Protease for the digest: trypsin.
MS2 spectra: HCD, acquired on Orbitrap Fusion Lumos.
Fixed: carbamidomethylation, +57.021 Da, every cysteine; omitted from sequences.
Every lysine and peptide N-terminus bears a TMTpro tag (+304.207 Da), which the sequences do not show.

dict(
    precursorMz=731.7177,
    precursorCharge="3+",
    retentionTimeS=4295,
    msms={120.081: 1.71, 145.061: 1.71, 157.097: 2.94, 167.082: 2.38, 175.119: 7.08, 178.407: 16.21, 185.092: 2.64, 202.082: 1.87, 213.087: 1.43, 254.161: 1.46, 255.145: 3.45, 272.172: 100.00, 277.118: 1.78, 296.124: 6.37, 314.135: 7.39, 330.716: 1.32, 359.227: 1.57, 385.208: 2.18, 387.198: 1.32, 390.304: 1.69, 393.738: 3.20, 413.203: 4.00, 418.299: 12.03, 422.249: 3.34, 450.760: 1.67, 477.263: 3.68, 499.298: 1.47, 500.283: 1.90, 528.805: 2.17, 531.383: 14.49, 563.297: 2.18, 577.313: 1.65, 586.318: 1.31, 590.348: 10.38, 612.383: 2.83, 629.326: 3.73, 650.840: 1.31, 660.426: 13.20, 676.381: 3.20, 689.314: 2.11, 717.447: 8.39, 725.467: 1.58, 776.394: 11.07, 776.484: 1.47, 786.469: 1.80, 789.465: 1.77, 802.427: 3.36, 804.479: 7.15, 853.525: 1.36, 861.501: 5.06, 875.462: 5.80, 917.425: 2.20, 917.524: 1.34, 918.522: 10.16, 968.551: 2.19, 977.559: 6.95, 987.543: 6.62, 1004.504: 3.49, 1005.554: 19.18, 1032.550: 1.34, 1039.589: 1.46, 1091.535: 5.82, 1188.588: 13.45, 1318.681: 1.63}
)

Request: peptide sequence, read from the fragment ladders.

With a charge of 3+, the precursor at m/z 731.7177 amounts to 2192.131 Da as a neutral molecule.

y ions in order from the C-terminus, measured from water plus a proton (19.018):
y1 175.119: +156.101 = R
y2 272.172: +97.053 = P
y3 387.198: +115.026 = D
y4 500.283: +113.085 = L/I
y5 629.326: +129.043 = E
y6 776.394: +147.068 = F
y7 875.462: +99.068 = V
y8 1004.504: +129.042 = E
y9 1091.535: +87.031 = S
y10 1188.588: +97.053 = P
From the last y ion to the intact peptide (MH+): 1004.55 = an unresolved gap

b series read N-terminus first; origin at a proton (1.007):
b1 418.299: +417.292 = L/I with the terminal +304.21
b2 531.383: +113.084 = L/I
b3 660.426: +129.043 = E
b4 717.447: +57.021 = G
b5 804.479: +87.032 = S
b6 861.501: +57.022 = G
b7 918.522: +57.021 = G
b8 1005.554: +87.032 = S
b? 1318.681: +313.127 = an unresolved gap

Sequence matched: LLEGSGGSPSEVFEIDPR (theoretical mass 2192.129 Da). The steps do not tell L from I, so the letters chosen there are not shown by the ladders.

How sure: 99%
Marked peaks:
immonium F	120.081
internal GS	145.061
internal SP-28	157.097
internal SP-18	167.082
y1	175.119
internal SP	185.092
internal GSG	202.082
internal DP	213.087
y2-18	254.161
y2-17	255.145
y2	272.172
internal FE	277.118
internal PSE-18	296.124
internal PSE	314.135
y3	387.198
a1	390.304
internal PSEV	413.203
b1	418.299
y4	500.283
b2	531.383
y5	629.326
b3	660.426
internal PSEVFE	689.314
b4	717.447
y6	776.394
a5	776.484
b5-18	786.469
b5	804.479
b6	861.501
y7	875.462
b7	918.522
a8	977.559
b8-18	987.543
y8	1004.504
b8	1005.554
y9	1091.535
y10	1188.588
b11	1318.681